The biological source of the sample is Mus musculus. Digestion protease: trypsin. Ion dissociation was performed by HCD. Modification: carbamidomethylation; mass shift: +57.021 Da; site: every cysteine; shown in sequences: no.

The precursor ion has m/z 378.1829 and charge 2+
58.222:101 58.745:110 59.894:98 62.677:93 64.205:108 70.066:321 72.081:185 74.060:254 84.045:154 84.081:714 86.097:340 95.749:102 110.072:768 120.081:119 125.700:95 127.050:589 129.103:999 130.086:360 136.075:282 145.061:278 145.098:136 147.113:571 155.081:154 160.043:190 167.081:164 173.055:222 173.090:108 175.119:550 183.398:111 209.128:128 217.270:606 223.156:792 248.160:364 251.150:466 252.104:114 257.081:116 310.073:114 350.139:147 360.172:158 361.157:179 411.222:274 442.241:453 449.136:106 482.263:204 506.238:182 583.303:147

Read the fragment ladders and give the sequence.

Precursor: m/z 378.1829; charge: 2+; neutral mass: 754.351 Da.

Here is the y series, read from the C-terminus and starting from water plus a proton (19.018):
y1 147.113: +128.095 = K
y2 248.160: +101.047 = T
y3 411.222: +163.062 = Y
y4 482.263: +71.041 = A
y5 583.303: +101.040 = T
What is left from the last y ion to MH+: 172.06 = possibly D + G (order not shown)

These steps get as far as [172.06 Da]TAYTK, leaving the gaps open.

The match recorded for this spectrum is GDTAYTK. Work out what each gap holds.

172.06 Da is GD, whose residues add up to 172.048.
Calculated mass 754.350 Da; observed 754.351 Da.

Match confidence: 0.99
Annotated peaks: 147.11 -> y1, 248.16 -> y2, 411.22 -> y3, 482.26 -> y4, 583.30 -> y5, 173.06 -> b2, 129.10 -> y1-H2O, 130.09 -> y1-NH3, 145.06 -> a2, 74.06 -> Imm-T, 84.08 -> Imm-K-NH3, 136.08 -> Imm-Y